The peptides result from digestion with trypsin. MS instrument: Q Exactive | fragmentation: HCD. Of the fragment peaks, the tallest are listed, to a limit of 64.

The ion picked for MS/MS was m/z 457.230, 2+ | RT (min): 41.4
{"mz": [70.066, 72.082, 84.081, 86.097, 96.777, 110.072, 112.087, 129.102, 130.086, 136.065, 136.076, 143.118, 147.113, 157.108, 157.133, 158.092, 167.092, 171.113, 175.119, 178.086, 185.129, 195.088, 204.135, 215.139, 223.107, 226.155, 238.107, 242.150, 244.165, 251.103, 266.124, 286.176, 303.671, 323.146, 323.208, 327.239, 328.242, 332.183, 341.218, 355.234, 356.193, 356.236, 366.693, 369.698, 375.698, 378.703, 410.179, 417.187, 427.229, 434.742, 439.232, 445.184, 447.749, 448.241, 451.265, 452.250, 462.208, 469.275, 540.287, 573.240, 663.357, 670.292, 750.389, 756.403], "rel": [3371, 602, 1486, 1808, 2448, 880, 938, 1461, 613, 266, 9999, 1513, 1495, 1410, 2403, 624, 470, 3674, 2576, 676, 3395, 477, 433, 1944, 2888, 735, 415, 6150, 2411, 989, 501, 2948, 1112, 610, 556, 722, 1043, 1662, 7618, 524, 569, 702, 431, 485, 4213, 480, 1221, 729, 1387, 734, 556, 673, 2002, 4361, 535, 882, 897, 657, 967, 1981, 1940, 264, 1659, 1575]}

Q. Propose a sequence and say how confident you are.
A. YSGHQPPK (99%)

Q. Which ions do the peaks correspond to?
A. imm(Y) at 136.076; y3 at 341.218; y7++ at 375.698; imm(P) at 70.066; a2 at 223.107; y2 at 244.165; b5 at 573.240; y6 at 663.357; y6++ at 332.183; y7 at 750.389; y1 at 147.113; imm(K-NH3) at 84.081; y1-H2O at 129.102; internal SGHQ at 410.179; y5++ at 303.671; b2 at 251.103; y4-NH3 at 452.250; imm(H) at 110.072; y2-H2O at 226.155; a4 at 417.187; b4 at 445.184; y4 at 469.275; y1-NH3 at 130.086; internal GHQ at 323.146; y3-H2O at 323.208; y4-H2O at 451.265; internal HQ at 266.124; internal GH at 195.088; internal GH-CO at 167.092; y7-H2O++ at 366.693; b6 at 670.292

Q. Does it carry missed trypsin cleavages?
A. None.

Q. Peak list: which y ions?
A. y1, y2, y3, y4, y5, y6 and y7.

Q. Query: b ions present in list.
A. b2, b4, b5 and b6.